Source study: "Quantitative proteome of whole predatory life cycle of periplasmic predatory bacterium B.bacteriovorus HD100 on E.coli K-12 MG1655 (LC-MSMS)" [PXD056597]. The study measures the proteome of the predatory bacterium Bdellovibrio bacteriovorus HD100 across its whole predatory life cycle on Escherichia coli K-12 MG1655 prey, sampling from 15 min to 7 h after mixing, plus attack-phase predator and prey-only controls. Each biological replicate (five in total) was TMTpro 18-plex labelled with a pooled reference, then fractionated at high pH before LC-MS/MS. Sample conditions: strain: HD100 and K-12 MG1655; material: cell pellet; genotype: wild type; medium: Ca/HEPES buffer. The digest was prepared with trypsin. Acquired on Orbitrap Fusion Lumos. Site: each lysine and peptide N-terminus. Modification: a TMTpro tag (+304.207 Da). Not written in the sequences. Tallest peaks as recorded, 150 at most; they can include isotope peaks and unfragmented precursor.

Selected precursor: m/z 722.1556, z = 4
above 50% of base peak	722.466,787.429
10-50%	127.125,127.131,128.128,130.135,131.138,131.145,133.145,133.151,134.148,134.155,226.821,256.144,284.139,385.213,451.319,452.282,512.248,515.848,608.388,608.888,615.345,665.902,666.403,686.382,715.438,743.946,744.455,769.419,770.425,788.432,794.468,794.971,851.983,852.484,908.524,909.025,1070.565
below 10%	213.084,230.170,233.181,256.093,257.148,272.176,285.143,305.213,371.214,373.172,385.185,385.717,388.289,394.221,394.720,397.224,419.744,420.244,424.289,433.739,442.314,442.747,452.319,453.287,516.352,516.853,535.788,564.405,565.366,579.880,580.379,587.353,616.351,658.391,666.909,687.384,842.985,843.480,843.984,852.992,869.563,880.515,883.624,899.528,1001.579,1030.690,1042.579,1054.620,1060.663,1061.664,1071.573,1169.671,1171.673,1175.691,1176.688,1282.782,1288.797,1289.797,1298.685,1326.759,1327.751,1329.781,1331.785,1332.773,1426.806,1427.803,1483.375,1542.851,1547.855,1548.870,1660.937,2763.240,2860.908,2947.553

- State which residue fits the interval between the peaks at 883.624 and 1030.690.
  The interval measures 147.066 and matches phenylalanine (F), residue mass 147.068.

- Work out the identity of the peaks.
  451.319 y1; 883.624 y2; 442.314 y2²⁺; 1030.690 y3; 515.848 y3²⁺; 579.880 y4²⁺; 608.388 y5²⁺; 665.902 y6²⁺; 715.438 y7²⁺; 743.946 y8²⁺; 794.468 y9²⁺; 851.983 y10²⁺; 908.524 y11²⁺; 452.282 b1; 615.345 b2; 686.382 b3; 787.429 b4; 1070.565 b6; 842.985 y10-H2O²⁺; 899.528 y11-H2O²⁺; 769.419 b4-H2O; 424.289 a1; 587.353 a2; 658.391 a3; 256.144 internal PW-CO; 284.139 internal PW; 373.172 internal DTGV; 385.185 internal TPW; 397.224 internal PWL; 512.248 internal PWLD; 580.379 internal FK; 305.213 tag ion; 127.125 tag reporter; 127.131 tag reporter; 128.128 tag reporter; 130.135 tag reporter; 131.138 tag reporter; 131.145 tag reporter; 133.145 tag reporter; 133.151 tag reporter; 134.148 tag reporter; 134.155 tag reporter; 257.148 internal PW-CO iso1; 285.143 internal PW iso1; 452.319 y1 iso1; 453.287 b1 iso1; 516.352 y3²⁺ iso1; 516.853 y3²⁺ iso2; 608.888 y5²⁺ iso1; 616.351 b2 iso1; 666.403 y6²⁺ iso1; 666.909 y6²⁺ iso2; 687.384 b3 iso1; 744.455 y8²⁺ iso1; 770.425 b4-H2O iso1; 788.432 b4 iso1; 794.971 y9²⁺ iso1; 843.480 y10-H2O²⁺ iso1; 843.984 y10-H2O²⁺ iso2; 852.484 y10²⁺ iso1; 852.992 y10²⁺ iso2; 909.025 y11²⁺ iso1; 1071.573 b6 iso1

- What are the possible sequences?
  FYATPWLDTGVDGQFKK
Confidence: near certain